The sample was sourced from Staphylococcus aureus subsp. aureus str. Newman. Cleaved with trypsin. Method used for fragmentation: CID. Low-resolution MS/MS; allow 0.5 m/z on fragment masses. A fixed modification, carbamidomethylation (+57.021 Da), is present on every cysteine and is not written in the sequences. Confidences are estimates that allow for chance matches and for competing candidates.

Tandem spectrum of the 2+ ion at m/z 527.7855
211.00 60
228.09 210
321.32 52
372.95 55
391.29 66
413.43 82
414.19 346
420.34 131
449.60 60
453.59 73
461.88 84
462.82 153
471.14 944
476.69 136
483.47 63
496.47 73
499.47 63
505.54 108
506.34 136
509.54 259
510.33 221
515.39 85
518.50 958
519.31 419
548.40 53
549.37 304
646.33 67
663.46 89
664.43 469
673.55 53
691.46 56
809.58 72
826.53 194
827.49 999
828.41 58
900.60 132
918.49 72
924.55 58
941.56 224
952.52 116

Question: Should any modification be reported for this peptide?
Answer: Yes. On the peptide: a heavy SILAC label on R7 and a heavy SILAC label on K8.

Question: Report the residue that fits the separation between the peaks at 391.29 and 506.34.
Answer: The residue matching the gap of 115.05 is aspartate (D), residue mass 115.03.

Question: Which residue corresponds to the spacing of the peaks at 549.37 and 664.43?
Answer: Subtraction gives 115.06, which matches the residue mass of aspartate (D) (115.03).

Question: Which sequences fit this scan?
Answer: INYDEVR[+10.0083]K[+8.0142]
Estimated probability: 99%

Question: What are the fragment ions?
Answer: {"228.09": "b2", "321.32": "y2", "391.29": "b3", "414.19": "y6++", "420.34": "y3", "471.14": "y7++", "506.34": "b4", "518.50": "precursor-H2O++", "549.37": "y4", "646.33": "y5-H2O", "664.43": "y5", "809.58": "y6-H2O", "827.49": "y6", "828.41": "y6 isotope", "900.60": "b7", "924.55": "y7-NH3", "941.56": "y7"}

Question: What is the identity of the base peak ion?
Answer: At m/z 827.49 the ion is y6, which denotes the last 6 residues (YDEVRK), charge 1+.

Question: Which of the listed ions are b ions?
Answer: b2, b3, b4 and b7.

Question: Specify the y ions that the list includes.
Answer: y2, y3, y4, y5, y6 and y7.